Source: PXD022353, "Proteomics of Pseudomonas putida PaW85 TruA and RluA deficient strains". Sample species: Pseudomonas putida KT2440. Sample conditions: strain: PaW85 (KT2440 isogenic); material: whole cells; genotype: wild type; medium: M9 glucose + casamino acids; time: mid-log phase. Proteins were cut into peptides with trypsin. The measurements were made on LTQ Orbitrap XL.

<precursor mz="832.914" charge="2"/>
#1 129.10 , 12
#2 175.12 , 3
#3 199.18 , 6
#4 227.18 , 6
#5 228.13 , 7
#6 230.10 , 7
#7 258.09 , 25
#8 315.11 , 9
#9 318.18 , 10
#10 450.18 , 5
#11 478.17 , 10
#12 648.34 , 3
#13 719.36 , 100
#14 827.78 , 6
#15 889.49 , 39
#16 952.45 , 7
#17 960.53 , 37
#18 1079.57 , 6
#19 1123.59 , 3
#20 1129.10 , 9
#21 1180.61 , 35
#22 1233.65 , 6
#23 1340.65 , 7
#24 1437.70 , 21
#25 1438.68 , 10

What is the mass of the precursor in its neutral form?
By the relation M = (m/z − 1.00728) × 2, M is 1663.813 Da.

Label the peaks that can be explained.
* 175.12 = y1 +R
* 648.34 = y5
* 889.49 = y8 +GLA
* 960.53 = y9 +A
* 1123.59 = y10 +Y
* 1180.61 = y11 +G
* 1340.65 = y12 +C[Carbamidomethyl]
* 1437.70 = y13 +P
* 719.36 = y13^2+
* 228.13 = b2 +IN
* 230.10 = internal PC[Carbamidomethyl]-28
* 258.09 = internal PC[Carbamidomethyl]
* 315.11 = internal PC[Carbamidomethyl]G
* 478.17 = internal PC[Carbamidomethyl]GY

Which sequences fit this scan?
{"INPC[Carbamidomethyl]GYAGLAMTQLR": "99%"}

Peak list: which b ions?
b2.

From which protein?
Octanoyltransferase (lipB, Q88DM4), residues 166 to 180.